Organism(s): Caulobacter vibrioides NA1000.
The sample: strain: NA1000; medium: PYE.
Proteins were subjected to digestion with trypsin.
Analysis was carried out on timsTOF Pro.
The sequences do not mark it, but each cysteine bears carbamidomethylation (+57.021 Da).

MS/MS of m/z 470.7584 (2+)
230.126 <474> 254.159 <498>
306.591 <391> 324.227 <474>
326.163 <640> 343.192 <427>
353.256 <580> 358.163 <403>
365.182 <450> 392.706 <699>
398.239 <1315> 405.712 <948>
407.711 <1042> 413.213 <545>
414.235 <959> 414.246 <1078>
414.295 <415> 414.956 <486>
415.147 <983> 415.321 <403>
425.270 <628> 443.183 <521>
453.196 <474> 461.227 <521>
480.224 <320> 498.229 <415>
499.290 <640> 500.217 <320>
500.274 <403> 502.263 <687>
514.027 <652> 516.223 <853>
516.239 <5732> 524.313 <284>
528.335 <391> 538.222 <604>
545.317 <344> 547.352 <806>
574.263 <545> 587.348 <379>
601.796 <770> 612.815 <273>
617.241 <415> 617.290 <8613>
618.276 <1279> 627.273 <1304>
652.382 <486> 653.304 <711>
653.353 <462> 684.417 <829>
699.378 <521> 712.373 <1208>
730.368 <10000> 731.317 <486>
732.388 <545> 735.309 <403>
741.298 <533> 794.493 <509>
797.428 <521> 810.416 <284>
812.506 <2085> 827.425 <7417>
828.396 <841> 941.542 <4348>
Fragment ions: y4 (516.239); y5 +T (617.290); y6 +L (730.368); y7 +P (827.425); b3 +LPL (324.227); b4 +T (425.270); y4-H2O (498.229); y6-H2O (712.373)
Possible sequences:
- LPLTPEDR	95%
PTMs: none | Calculated mass: 939.5025 Da | Precursor error: -0.3 ppm | Backbone bonds with an ion: 4 of 7 | From protein: Probable glycine dehydrogenase (decarboxylating) subunit 1 (gcvPA, B8H4V4) | Residues: 4-11 | Protein's organism: Caulobacter vibrioides | Observed mass: 939.502 Da | Order taken from the database: P5-R8